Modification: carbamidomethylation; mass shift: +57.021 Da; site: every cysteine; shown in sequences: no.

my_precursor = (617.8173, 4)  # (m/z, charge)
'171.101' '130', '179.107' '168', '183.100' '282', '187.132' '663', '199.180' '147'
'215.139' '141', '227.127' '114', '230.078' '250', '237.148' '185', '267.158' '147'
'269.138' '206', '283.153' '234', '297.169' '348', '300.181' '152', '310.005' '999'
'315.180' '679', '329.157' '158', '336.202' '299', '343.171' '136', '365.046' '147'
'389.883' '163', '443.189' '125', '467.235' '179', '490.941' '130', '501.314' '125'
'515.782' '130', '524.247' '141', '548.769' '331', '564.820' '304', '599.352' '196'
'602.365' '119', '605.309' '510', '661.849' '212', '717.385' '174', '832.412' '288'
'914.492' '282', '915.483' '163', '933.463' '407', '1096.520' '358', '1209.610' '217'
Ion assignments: y10 2+ at 605.309, y8 at 933.463, y9 at 1096.520, y9 2+ at 548.769, y7 at 832.412, b2 at 230.078, y10 at 1209.610, y11 2+ at 661.849, y8 2+ at 467.235, y6 at 717.385, b9 2+ at 524.247, b4 at 443.189, y4 at 501.314, y5 at 602.365
Sequences that fit:
- NDNVKQGYQVILYTDDTTRPK, confident, 99%
Chemical formula: C107H170N30O37
Precursor mass error: +2.3 ppm
Observed mass: 2467.240 Da

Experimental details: Species of origin: Xenopus laevis. The digestion used trypsin. Tandem mass spectra were obtained on Q Exactive.